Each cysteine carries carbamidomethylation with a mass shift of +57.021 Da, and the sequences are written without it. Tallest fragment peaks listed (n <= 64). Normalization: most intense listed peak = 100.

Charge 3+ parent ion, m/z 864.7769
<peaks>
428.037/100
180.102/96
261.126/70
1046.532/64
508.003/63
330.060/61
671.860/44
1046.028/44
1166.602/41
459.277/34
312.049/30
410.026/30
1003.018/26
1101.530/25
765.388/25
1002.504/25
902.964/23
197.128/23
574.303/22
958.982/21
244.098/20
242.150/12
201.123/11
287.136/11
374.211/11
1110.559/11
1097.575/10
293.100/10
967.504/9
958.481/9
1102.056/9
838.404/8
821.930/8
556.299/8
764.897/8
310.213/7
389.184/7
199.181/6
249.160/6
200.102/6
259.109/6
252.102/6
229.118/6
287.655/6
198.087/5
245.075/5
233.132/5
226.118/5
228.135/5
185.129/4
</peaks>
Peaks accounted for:
- 185.129: internal IA
- 197.128: b2-CH4SO
- 200.102: internal AQ
- 201.123: internal EV-CO
- 229.118: internal EV
- 233.132: a2
- 242.150: internal LQ
- 245.075: internal DE
- 261.126: b2
- 287.136: internal QSA
- 287.655: y4++
- 310.213: b3-CH4SO
- 374.211: b3
- 389.184: internal M(+15.99)LQ
- 459.277: y3
- 556.299: y4-H2O
- 574.303: y4
- 671.860: y12++
- 764.897: y14++
- 902.964: y16++
- 958.481: y17-NH3++
- 1002.504: y18++
- 1046.028: y19++
- 1046.532: b9-H2O
- 1097.575: y10-NH3
- 1101.530: y20-NH3++
- 1166.602: y21++
Peptide candidates:
- LM(+15.99)LQSAQYIADEVGGVVLDDQRR - 90%
Elemental formula: C110H182N32O38S
Mass error: +2.9 ppm
Bonds covered: 9 of 22
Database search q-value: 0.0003
Source protein: Cell division protein ZipA (zipA, A6TC48)

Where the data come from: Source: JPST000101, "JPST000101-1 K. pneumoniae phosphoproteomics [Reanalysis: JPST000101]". The origin of the sample is Klebsiella pneumoniae. Sample details: extract: phosphopeptide enrichment. The proteins were cleaved with trypsin. Recorded on TripleTOF 5600.